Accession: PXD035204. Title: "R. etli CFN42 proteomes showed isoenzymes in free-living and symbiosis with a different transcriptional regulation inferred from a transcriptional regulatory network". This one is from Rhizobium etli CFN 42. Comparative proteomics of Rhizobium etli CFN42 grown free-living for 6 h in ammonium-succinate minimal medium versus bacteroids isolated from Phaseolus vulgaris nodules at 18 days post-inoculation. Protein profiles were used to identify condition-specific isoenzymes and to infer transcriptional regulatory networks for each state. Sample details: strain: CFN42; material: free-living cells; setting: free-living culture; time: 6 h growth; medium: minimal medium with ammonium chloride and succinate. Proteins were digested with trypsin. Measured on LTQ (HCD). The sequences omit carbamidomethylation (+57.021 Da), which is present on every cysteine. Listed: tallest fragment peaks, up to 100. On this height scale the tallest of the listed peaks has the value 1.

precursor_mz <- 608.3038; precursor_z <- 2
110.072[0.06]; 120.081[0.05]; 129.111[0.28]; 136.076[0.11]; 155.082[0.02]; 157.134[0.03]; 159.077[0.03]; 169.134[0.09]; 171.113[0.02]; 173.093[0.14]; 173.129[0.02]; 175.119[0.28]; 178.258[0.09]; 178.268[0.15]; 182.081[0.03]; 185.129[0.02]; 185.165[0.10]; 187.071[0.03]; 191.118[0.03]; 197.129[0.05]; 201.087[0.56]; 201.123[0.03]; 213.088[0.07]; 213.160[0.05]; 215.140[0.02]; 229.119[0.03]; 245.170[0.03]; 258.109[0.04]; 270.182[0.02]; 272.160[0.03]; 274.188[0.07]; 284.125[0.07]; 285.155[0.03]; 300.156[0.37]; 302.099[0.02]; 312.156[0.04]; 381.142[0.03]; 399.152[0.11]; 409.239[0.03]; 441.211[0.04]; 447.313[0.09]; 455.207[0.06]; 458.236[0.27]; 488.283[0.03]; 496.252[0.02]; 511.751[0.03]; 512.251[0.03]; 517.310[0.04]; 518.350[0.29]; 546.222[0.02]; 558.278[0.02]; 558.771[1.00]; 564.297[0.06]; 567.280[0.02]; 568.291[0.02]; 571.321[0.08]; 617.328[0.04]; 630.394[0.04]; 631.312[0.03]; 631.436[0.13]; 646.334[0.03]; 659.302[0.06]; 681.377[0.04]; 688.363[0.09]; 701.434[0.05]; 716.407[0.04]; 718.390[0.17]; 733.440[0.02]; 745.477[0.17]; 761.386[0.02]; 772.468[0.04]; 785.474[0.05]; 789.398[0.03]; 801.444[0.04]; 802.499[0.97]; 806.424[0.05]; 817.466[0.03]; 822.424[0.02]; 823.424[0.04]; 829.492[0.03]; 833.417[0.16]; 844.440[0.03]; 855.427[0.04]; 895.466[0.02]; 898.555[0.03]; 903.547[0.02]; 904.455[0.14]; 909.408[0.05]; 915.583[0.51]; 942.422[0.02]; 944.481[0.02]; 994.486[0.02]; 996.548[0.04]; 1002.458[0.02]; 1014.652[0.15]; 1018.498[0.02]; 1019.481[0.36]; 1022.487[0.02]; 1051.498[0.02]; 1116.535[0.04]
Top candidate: VPN(deam)ADFIPADR, 0.99
Chemical formula: C54H82N14O18 | Monoisotopic mass: 1214.5932 Da | Mass error: -0.1 ppm | Matched intensity: 33% | Bond coverage: 9 of 10 | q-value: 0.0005 | Protein's organism: Rhizobium etli
Peak assignments:
120.081 → immonium F
169.134 → a2
175.119 → y1
197.129 → b2
284.125 → internal PN(deam)A
302.099 → internal N(deam)AD
312.156 → b3
399.152 → internal PN(deam)AD
441.211 → y4-NH3
458.236 → y4
546.222 → internal PN(deam)ADF
558.771 → y10 2+
571.321 → y5
659.302 → internal PN(deam)ADFI
718.390 → y6
833.417 → y7
855.427 → b8
904.455 → y8
1002.458 → y9-NH3
1019.481 → y9
1116.535 → y10